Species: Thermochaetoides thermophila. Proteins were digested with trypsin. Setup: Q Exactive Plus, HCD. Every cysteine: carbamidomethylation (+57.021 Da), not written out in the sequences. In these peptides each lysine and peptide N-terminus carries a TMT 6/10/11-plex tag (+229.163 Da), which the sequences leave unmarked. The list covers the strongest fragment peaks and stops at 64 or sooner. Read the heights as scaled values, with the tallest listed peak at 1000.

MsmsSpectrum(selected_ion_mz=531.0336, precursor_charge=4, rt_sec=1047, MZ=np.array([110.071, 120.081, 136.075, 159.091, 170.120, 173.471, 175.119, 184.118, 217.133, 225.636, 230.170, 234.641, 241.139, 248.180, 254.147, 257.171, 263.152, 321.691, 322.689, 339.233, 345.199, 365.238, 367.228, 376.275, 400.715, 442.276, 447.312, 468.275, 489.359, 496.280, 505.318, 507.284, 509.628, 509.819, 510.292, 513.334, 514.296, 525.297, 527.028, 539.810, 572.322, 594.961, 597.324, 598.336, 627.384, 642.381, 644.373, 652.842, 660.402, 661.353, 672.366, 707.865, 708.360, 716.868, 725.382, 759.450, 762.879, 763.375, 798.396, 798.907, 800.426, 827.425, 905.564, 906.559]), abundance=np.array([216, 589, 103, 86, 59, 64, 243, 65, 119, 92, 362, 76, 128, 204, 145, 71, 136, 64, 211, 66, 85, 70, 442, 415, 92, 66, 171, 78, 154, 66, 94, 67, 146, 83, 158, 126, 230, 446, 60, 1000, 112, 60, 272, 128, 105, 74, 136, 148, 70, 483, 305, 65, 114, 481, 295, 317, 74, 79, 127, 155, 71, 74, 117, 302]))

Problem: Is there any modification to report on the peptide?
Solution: Yes, report deamidation on N7.

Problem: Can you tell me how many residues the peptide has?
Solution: The peptide has 15 residues.

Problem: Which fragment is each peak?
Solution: y8^2+ (539.810); imm(F) (120.081); y10^2+ (661.353); y11-NH3^2+ (716.868); b3 (525.297); b1 (367.228); tag ion (230.170); y6 (759.450); b4 (672.366); y11^2+ (725.382); y9^2+ (597.324); y1 (175.119); imm(H) (110.071); y10-NH3^2+ (652.842); b3-H2O^2+ (254.147); a4 (644.373); b3^2+ (263.152); imm(Y) (136.075); b5^2+ (400.715); b2-H2O^2+ (225.636); b2 (468.275); b2^2+ (234.641); y13^2+ (827.425); b5 (800.426); b3-H2O (507.284); a1 (339.233); b1^2+ (184.118)

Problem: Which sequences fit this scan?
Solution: HTGFQQN[+0.9840]YRPQVFIR - confident, 98%

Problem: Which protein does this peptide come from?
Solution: Elongation factor Tu (CTHT_0065730, G0SGB5, Chaetomium thermophilum), residues 365 to 379.

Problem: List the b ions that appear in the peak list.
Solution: b1, b2, b3, b4 and b5.

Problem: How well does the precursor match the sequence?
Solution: -3.1 ppm, based on a calculated m/z of 531.0352.